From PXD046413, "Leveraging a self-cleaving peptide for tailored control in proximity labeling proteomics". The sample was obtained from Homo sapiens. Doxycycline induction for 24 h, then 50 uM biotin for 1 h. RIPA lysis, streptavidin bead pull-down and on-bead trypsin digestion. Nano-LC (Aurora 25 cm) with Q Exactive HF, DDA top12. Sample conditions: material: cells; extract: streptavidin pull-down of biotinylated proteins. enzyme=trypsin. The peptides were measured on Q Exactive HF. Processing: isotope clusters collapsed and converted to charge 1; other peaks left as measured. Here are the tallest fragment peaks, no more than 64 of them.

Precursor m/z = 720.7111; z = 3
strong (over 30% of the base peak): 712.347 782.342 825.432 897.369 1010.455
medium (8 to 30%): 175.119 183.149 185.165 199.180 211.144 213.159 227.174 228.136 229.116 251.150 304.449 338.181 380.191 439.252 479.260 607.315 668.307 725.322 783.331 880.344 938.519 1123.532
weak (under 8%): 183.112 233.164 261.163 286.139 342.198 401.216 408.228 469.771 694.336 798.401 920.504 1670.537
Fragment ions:
175.119  y1
338.181  y2
668.307  y5
725.322  y6
782.342  y7
897.369  y8
1010.455  y9
1123.532  y10
213.159  b2
880.344  y8-NH3
185.165  a2
183.149  internal-PL-CO
199.180  internal-LL-CO
211.144  internal-PL
227.174  internal-LL
229.116  internal-LD
286.139  internal-GDI
439.252  internal-PLLD
Top hit: LVPLLDTGDIIIDGGNSEYR
Confidence: 90%
PTMs: none; Elemental formula: C95H154N24O33; Calculated mass: 2159.1110 Da; Explained intensity: 58%; Bonds covered: 9 of 19; Organism: Homo sapiens; Residues whose order the peaks leave open: L1-V2, P3-I10, N16-E18